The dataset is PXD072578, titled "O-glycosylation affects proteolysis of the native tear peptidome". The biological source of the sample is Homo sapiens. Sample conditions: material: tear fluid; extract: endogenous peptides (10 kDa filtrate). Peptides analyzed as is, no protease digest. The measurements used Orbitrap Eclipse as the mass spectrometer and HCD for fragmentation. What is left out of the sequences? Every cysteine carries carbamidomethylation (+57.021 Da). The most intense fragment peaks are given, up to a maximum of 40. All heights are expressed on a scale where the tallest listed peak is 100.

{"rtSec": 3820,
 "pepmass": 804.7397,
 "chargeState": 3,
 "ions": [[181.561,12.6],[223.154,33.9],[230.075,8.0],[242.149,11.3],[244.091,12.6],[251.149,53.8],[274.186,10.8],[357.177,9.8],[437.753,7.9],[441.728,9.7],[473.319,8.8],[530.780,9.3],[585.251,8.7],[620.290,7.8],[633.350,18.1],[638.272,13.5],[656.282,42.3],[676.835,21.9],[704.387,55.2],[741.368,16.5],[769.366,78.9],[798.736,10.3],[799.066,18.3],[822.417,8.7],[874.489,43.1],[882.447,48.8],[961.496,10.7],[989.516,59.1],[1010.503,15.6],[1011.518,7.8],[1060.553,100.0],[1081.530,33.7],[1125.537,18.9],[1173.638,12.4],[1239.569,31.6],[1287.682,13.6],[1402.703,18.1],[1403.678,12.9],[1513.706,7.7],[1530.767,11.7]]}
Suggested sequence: HLSCSALLQDNIADAVACAKRV
Match confidence: 0.99
Elemental formula: C100H170N32O33S2 | Calculated monoisotopic mass: 2411.2049 Da | Error: -3.2 ppm | Explained intensity: 94% | From protein: Lysozyme C (LYZ, P61626) | Residues: 96-117 | Organism: Homo sapiens
What each peak is: 1060.553: y10, 769.366: b7, 989.516: y9, 704.387: y6, 251.149: b2, 882.447: b8, 874.489: y8, 656.282: b6, 223.154: a2, 1081.530: y20++, 1239.569: b11, 676.835: b12++, 1125.537: b10, 799.066: precursor-NH3+++, 633.350: y5, 1402.703: y13, 741.368: a7, 1010.503: b9, 1287.682: y12, 638.272: b6-H2O, 244.091: internal QD, 1173.638: y11, 1530.767: y14, 242.149: internal LQ, 274.186: y2, 798.736: precursor-H2O+++, 357.177: internal LQD, 441.728: b8++, 530.780: y10++, 473.319: y4, 822.417: y15++, 585.251: b5, 230.075: internal DN, 437.753: y8++, 620.290: b11++